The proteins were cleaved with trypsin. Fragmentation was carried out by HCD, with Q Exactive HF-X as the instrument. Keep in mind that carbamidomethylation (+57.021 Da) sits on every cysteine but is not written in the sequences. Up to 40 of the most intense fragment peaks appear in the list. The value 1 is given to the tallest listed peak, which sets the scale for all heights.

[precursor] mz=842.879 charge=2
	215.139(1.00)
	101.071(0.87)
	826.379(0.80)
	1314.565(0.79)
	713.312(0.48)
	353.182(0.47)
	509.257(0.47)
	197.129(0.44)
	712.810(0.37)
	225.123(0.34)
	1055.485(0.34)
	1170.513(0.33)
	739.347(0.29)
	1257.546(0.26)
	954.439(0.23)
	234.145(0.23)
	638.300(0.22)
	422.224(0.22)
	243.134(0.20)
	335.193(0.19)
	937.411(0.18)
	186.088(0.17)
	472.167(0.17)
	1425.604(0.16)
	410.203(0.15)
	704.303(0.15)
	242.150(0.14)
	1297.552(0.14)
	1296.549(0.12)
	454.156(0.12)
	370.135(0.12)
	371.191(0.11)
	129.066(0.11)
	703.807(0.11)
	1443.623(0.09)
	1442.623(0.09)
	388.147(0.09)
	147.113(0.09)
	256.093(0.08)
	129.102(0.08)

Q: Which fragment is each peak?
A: imm(Q) 101.071, y1-H2O 129.102, y1 147.113, int(QG) 186.088, a2 215.139, b2-H2O 225.123, y2 234.145, int(IQ) 242.150, b2 243.134, y3 335.193, b3-H2O 353.182, b3 371.191, int(QGSD) 388.147, b4-H2O 410.203, y4 422.224, y5 509.257, y6 638.300, y14-H2O++ 712.810, b7-H2O 713.312, y7 739.347, y8 826.379, y9-NH3 937.411, y9 954.439, y10 1055.485, y11 1170.513, y12 1257.546, y13-H2O 1296.549, y13-H2O 13C 1297.552, y13 1314.565, y14-NH3 1425.604, y14 1442.623, y14 13C 1443.623

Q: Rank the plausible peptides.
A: EIQGSDTQSTESSTSK - very high, 99%